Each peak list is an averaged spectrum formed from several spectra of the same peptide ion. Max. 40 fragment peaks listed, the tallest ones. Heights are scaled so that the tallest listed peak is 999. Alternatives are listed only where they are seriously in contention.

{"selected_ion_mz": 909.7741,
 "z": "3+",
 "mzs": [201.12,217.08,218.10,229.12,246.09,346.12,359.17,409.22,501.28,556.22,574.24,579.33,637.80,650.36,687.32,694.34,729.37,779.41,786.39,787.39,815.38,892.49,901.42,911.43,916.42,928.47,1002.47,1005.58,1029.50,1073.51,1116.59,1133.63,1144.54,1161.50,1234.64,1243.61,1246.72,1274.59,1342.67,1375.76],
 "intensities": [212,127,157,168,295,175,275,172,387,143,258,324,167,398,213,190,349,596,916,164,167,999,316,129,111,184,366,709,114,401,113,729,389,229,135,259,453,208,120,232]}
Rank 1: VDGLLVMC(cam)SEYPEPLLAMLEEYR (60%); another sequence or form (40%)
Interpreted peaks: y7 = 911.43; y10 = 1234.64

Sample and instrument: Organism: Escherichia coli. For these spectra the fragmentation method was HCD.